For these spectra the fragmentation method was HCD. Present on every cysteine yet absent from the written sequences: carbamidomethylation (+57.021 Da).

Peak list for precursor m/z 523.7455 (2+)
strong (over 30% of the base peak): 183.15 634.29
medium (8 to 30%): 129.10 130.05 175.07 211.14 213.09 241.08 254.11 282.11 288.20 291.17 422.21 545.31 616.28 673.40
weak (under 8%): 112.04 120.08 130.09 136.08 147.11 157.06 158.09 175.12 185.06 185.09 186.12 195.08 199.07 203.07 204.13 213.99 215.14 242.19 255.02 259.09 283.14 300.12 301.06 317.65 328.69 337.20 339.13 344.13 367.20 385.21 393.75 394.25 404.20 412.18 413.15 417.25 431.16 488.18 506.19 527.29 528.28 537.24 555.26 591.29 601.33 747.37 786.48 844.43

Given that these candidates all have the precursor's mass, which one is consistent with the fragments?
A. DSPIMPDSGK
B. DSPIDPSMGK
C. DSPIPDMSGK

C, which is DSPIPDMSGK. Matching the b and y ions to the spectrum gives 9 for A, 9 for B and 11 for C.

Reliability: very strong, 99%
Assignments: 129.10: y1-H2O+; 130.09: y1-NH3+; 147.11: y1+; 175.07: a2+; 183.15: internal PI-CO; 185.06: b2-H2O+; 185.09: internal SP; 186.12: y2-H2O+; 203.07: b2+; 204.13: y2+; 211.14: internal PI; 213.09: internal PD; 282.11: b3-H2O+; 291.17: y3+; 300.12: b3+; 317.65: y6++; 344.13: internal PDM; 404.20: y4-H2O+; 422.21: y4+; 431.16: internal PDMS; 488.18: internal PDMSG; 537.24: y5+; 616.28: y6-H2O+; 634.29: y6+; 747.37: y7+; 844.43: y8+